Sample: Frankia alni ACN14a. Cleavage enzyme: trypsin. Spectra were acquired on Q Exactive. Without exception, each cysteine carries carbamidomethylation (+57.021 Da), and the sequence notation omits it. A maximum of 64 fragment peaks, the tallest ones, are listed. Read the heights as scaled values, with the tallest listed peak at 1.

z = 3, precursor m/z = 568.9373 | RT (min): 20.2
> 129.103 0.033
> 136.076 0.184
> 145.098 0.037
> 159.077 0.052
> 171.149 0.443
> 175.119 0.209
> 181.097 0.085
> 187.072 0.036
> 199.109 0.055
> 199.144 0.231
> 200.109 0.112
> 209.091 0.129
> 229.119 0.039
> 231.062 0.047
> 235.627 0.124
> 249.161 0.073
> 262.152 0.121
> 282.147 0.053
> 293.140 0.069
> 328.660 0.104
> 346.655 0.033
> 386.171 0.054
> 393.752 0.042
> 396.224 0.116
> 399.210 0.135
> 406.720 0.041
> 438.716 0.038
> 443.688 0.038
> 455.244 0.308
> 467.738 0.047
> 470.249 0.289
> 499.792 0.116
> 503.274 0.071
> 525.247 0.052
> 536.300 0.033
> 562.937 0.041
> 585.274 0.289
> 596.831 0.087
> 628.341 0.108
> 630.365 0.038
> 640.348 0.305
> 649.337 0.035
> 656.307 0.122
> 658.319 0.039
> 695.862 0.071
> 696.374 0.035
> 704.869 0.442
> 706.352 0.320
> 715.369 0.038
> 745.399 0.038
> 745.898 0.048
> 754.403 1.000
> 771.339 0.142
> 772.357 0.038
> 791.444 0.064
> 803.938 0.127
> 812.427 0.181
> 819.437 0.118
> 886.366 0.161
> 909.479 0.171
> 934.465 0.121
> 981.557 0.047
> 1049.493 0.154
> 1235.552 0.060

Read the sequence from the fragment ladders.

The neutral mass calculated from the precursor m/z 568.9373 and charge 3+ is 1703.790 Da.

The y-ion series, read from the C-terminus, with a start of 19.018 (water plus a proton):
y1 175.119: +156.101 = R
y2 262.152: +87.033 = S
y3 399.210: +137.058 = H
y4 470.249: +71.039 = A
y5 585.274: +115.025 = D
y6 656.307: +71.033 = A
y7 771.339: +115.032 = D
y8 886.366: +115.027 = D
Difference between MH+ and the last y ion: 818.43 = residues not identified by this step

The b ions, taken from the N-terminus, build up from a proton (1.007):
b 649.337: +648.330 = residues not identified by this step
b 706.352: +57.015 = G
b 819.437: +113.085 = L/I
b 934.465: +115.028 = D
b 1049.493: +115.028 = D
b 1235.552: +186.059 = perhaps A + D, or E + G (order unknown)

Sequence with mass gaps: (648.330 Da)GLDDADAHSR. Each L may be isoleucine.

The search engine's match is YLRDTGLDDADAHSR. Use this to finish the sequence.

YLRDT accounts for the 648.330 gap (calc. 648.323).
Its calculated mass is 1703.786 Da, and the precursor gives 1703.790.

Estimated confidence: 0.99
Ions assigned:
ion	m/z
immonium Y	136.076
y1	175.119
y3++	200.109
y4++	235.627
a2	249.161
y2	262.152
y5++	293.140
y6++	328.660
y7++	386.171
y3	399.210
y8++	443.688
b8++	467.738
y4	470.249
b9++	525.247
p-H2O+++	562.937
y5	585.274
b5	649.337
y6	656.307
b6	706.352
y7	771.339
a7	791.444
b7	819.437
y8	886.366
b8	934.465
b9	1049.493
b11	1235.552